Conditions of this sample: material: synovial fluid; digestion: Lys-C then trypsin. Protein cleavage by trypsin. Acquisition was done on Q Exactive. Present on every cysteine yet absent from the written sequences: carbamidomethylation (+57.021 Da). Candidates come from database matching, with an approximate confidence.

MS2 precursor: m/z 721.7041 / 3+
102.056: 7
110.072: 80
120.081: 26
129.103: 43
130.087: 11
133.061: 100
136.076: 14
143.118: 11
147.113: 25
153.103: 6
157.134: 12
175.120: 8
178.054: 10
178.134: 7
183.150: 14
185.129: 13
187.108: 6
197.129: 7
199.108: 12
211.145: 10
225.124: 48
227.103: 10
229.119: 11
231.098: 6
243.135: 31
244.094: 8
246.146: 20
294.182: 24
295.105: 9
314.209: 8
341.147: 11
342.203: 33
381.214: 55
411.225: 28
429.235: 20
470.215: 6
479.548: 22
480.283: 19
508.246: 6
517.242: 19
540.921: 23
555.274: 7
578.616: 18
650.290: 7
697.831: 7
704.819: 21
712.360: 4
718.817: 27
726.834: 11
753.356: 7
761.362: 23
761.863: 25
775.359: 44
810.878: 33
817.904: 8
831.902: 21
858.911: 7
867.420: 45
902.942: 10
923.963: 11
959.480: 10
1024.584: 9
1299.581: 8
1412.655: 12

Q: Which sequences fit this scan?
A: LPESERLPCSENHLALALN
Confidence in the match: 99%

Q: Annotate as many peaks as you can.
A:
133.061	y1
246.146	y2
211.145	b2
712.360	b6
1412.655	b12
775.359	b13++
831.902	b14++
867.420	b15++
923.963	b16++
959.480	b17++
229.119	y2-NH3
697.831	b12-H2O++
858.911	b15-NH3++
183.150	a2
102.056	Imm-E
110.072	Imm-H

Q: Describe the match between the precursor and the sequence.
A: Taking 721.7003 as the calculated m/z, the error equals +5.3 ppm.

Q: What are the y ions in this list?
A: y1 and y2.